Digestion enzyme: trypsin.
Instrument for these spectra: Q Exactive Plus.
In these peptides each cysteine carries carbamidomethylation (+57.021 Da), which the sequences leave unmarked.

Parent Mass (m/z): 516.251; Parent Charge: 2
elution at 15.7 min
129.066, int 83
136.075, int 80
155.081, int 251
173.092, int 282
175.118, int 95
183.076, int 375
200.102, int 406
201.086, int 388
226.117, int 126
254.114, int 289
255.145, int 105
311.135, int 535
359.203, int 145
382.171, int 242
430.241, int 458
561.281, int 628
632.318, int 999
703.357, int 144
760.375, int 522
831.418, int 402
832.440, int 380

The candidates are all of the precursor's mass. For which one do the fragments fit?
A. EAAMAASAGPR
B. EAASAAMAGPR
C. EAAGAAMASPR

Answer: C (EAAGAAMASPR). A count of matched b and y ions gives 4 for A, 4 for B and 9 for C.

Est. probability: 99%
Fragment assignments: 632.32: y6; 561.28: y5; 311.14: b4-H2O; 760.38: y8; 430.24: y4; 200.10: int(AAG); 831.42: y9; 201.09: b2; 183.08: b2-H2O; 254.11: b3-H2O; 173.09: a2; 382.17: b5-H2O; 359.20: y3; 703.36: y7; 255.15: y2-NH3; 175.12: y1; 129.07: int(AG)